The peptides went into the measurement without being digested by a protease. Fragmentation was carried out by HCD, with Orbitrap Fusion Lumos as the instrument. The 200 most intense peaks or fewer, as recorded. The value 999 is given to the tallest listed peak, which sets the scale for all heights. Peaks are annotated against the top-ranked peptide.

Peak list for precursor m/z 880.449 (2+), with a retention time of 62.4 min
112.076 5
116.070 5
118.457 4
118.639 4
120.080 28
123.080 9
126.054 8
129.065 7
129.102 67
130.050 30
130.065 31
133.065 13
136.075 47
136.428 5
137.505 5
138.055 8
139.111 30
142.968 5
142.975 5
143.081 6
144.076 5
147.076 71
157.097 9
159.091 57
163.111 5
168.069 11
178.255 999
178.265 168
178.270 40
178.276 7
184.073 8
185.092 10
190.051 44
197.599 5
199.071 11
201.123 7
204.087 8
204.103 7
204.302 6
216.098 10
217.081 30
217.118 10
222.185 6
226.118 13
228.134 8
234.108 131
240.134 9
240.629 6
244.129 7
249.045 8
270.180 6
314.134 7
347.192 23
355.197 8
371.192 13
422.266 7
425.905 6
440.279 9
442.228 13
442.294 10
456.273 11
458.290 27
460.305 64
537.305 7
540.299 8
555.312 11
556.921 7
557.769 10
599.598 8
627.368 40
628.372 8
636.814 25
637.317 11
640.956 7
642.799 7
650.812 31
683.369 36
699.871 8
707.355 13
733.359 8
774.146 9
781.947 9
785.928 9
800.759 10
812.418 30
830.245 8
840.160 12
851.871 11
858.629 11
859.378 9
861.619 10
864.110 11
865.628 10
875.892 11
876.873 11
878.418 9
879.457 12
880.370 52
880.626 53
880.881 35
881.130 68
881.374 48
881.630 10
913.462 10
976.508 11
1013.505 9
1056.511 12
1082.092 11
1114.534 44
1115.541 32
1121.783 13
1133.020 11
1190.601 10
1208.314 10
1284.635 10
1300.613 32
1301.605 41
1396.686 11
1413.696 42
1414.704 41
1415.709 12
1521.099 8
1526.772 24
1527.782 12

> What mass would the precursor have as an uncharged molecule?
1758.883 Da, i.e. (m/z − 1.00728) × 2.

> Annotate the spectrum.
234.11,y2
147.08,y1
159.09,Imm-W
1114.53,b10
1413.70,b12
1414.70,b12 isotope
683.37,b6
1300.61,b11
1115.54,b10 isotope
650.81,b11++
217.08,y2-NH3
812.42,b7
130.05,y1-NH3
1526.77,b13
347.19,y3
707.36,b12++
371.19,LQE internal
442.23,b4
1527.78,b13 isotope
1415.71,b12 2nd isotope
555.31,b5
913.46,b8
557.77,b10++
185.09,b2
216.10,y2-H2O
157.10,a2
355.20,PEK internal
129.07,y1-H2O
314.13,b3
537.31,b5-H2O

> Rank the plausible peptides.
#1 SPEKLQETSNWLLSQ (very strong)

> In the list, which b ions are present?
b2, b3, b4, b5, b6, b7, b8, b10, b11, b12 and b13.